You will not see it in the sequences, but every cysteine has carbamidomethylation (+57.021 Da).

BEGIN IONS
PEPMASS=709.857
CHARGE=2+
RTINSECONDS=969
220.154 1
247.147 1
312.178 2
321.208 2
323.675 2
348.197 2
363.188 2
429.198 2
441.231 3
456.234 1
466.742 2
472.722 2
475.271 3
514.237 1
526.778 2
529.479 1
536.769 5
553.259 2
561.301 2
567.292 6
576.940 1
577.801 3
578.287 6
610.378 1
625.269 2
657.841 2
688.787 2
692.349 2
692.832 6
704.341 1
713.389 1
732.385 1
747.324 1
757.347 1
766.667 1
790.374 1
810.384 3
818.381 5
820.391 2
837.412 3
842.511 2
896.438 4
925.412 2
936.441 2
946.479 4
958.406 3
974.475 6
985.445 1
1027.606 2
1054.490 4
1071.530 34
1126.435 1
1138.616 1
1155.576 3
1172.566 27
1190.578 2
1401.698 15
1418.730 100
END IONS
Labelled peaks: 363.188 -> y3; 567.292 -> y5; 704.341 -> y6; 818.381 -> y7; 974.475 -> y9; 1071.530 -> y10; 1172.566 -> y11; 247.147 -> b2; 348.197 -> b3; 1054.490 -> y10-NH3; 578.287 -> y11-NH3^2
Peptide call: VFTPGVNHGFTDK
Est. probability: 99%
Elemental formula: C65H95N17O19
Theoretical neutral mass: 1417.6990 Da
Matched intensity: 31%
Precursor neutral mass: 1417.699 Da

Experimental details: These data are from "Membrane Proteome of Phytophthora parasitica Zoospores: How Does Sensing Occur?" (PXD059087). Source species: Phytophthora nicotianae. Recorded for this sample: material: zoospore flagella membrane fraction; time: zoospore stage; medium: V8 liquid medium, then 2% water agar for 7 days, zoospores released in water; extract: membrane-enriched (Mem-PER), SDS-PAGE gel band in-gel tryptic digest. Enzyme: trypsin. Analysis was carried out on timsTOF Pro.